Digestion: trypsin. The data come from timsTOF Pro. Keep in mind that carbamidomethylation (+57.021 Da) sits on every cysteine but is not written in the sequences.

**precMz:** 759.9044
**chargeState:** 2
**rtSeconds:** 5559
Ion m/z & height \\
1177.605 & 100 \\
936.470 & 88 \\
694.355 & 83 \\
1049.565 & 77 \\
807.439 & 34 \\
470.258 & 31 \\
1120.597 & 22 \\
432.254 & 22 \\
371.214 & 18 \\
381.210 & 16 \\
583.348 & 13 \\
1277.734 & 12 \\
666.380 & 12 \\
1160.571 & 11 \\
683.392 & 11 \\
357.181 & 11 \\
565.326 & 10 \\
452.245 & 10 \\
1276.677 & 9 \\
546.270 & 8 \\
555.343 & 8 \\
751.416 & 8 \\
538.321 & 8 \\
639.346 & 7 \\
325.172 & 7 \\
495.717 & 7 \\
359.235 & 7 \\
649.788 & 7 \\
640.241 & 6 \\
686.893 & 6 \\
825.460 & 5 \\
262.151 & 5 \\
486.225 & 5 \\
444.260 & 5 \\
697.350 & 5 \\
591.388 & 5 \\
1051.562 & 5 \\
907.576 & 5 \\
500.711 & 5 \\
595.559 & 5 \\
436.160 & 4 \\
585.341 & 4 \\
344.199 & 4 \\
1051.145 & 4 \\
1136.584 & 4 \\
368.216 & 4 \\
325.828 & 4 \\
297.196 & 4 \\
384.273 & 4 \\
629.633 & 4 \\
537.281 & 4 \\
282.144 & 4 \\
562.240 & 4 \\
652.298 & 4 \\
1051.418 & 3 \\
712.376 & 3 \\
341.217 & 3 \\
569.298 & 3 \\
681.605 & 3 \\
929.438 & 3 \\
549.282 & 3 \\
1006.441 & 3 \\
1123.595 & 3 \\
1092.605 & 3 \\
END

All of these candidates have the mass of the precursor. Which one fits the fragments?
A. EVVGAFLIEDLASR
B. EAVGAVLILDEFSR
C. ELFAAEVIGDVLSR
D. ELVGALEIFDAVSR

Answer D: ELVGALEIFDAVSR. b and y ions matched in the spectrum: 1 for A, 2 for B, 2 for C and 13 for D.

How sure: 0.99
Fragment matches: y2 262.151; internal LVGA 341.217; y3-NH3 344.199; b4-H2O 381.210; y4 432.254; b5-H2O 452.245; b5 470.258; a6 555.343; b6-H2O 565.326; b6 583.348; y6 694.355; b7 712.376; y7 807.439; b8 825.460; y8 936.470; y9 1049.565; y10 1120.597; y11-NH3 1160.571; y11 1177.605; y12 1276.677